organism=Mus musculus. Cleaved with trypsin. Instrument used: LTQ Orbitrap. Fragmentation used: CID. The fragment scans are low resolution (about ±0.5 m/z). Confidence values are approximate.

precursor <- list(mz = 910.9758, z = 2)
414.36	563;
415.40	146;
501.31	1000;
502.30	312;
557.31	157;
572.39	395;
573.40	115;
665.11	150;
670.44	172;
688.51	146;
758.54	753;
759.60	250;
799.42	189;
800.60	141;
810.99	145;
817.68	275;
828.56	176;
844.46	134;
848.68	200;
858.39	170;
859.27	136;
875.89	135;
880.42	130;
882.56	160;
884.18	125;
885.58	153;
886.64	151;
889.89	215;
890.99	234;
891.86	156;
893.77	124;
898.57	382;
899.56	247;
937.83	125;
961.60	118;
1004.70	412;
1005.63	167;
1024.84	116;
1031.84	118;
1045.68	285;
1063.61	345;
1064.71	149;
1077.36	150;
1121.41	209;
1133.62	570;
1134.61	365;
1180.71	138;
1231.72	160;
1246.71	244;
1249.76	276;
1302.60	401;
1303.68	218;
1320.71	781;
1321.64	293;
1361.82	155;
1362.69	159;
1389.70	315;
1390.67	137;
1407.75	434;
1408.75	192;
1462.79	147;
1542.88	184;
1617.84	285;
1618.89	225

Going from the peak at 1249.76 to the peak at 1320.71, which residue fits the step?
Measured gap 70.95 versus residue mass 71.04: a match to alanine (A).

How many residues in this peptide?
Residue count: 17.

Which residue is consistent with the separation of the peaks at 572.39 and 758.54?
The spacing comes out at 186.15. That corresponds to tryptophan (W), residue mass 186.08.

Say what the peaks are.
{"y5": 501.31, "b12": 1320.71, "y7": 758.54, "y10": 1133.62, "y4": 414.36, "b13": 1407.75, "y9": 1004.70, "b12-H2O": 1302.60, "y6": 572.39, "b9-H2O": 898.57, "y10 M+1": 1134.61, "b10": 1063.61, "b13-H2O": 1389.70, "y5 M+1": 502.30, "b12 M+1": 1321.64, "b10-H2O": 1045.68, "b15": 1617.84, "b11": 1249.76, "y7 M+1": 759.60, "b9-H2O M+1": 899.56, "y11": 1246.71, "b15 M+1": 1618.89, "b12-H2O M+1": 1303.68, "b13 M+1": 1408.75, "b8-H2O": 799.42, "b7-H2O": 670.44, "y9 M+1": 1005.63, "b11-H2O": 1231.72, "y12 M+1": 1362.69, "b6-H2O": 557.31, "y12": 1361.82, "b10 M+1": 1064.71, "y13": 1462.79, "y4 M+1": 415.40, "b7": 688.51, "y15²⁺": 810.99, "b13-H2O M+1": 1390.67, "y6 M+1": 573.40}

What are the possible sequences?
SLSATDIEVFWASPIGK, probability 99%

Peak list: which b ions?
b7, b10, b11, b12, b13 and b15.

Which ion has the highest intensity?
The ion at m/z 501.31 is y5, corresponding to the last 5 residues (SPIGK), charge 1+.

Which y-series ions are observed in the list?
y4, y5, y6, y7, y9, y10, y11, y12, y13 and y15.